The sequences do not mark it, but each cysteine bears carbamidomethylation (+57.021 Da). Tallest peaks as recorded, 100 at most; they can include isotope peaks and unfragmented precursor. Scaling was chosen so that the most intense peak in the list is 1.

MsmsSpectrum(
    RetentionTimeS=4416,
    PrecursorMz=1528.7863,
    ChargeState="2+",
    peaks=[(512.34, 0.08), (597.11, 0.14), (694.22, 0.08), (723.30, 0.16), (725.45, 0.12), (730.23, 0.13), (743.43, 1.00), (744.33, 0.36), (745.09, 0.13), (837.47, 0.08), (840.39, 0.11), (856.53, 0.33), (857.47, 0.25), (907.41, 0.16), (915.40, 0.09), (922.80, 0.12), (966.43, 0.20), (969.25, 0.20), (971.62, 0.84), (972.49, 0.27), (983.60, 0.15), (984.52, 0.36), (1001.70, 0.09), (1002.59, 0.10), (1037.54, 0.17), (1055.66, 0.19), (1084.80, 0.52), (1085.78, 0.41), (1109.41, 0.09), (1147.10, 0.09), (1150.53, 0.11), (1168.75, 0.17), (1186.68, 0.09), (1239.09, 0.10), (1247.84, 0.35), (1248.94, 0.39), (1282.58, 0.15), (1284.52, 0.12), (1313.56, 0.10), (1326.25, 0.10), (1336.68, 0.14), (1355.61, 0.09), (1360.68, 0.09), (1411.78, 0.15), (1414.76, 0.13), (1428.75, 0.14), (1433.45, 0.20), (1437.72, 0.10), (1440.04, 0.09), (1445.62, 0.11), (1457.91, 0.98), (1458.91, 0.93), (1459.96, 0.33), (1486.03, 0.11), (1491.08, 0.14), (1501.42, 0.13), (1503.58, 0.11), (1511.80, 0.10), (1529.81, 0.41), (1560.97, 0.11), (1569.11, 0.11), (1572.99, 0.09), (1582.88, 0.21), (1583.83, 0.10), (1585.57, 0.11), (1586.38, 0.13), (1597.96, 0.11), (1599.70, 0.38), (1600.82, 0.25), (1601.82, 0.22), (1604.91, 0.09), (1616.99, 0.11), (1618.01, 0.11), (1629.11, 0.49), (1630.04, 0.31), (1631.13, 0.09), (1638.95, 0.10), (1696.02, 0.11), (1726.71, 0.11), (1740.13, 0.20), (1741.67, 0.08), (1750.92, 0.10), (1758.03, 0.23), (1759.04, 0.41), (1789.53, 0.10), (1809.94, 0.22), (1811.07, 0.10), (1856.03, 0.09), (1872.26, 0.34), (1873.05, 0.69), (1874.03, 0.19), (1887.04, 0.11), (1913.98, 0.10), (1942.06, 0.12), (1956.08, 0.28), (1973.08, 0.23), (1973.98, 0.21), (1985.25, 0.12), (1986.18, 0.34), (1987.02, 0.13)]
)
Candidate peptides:
- MLENQNATVALNEGNPLYIDLPASVELK [very strong]
Intensity explained: 54%; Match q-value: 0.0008; Neutral mass: 3055.558 Da; Termini: one end was not made by the enzyme
Matched peaks: 725.45 is y7-H2O | 730.23 is b6 | 743.43 is y7 | 744.33 is y7+i | 856.53 is y8 | 971.62 is y9 | 972.49 is y9+i | 983.60 is b9-H2O | 984.52 is b9-NH3 | 1001.70 is b9 | 1055.66 is b10-NH3 | 1084.80 is y10 | 1085.78 is y10+i | 1168.75 is b11-NH3 | 1247.84 is y11 | 1282.58 is b12-NH3 | 1360.68 is y12 | 1411.78 is b13-NH3 | 1428.75 is b13 | 1457.91 is y13 | 1458.91 is y13+i | 1582.88 is b15-NH3 | 1583.83 is b15-NH3+i | 1599.70 is b15 | 1600.82 is b15+i | 1629.11 is y15 | 1630.04 is y15+i | 1758.03 is y16 | 1809.94 is b17 | 1811.07 is b17+i | 1872.26 is y17 | 1956.08 is b18-NH3 | 1973.08 is b18 | 1973.98 is b18+i | 1985.25 is y18

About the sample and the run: Organism(s): Cutibacterium granulosum DSM 20700. Digestion was done with trypsin. Run on Orbitrap Fusion Lumos, fragmented with CID. Expect fragment mass errors of up to 0.5 m/z.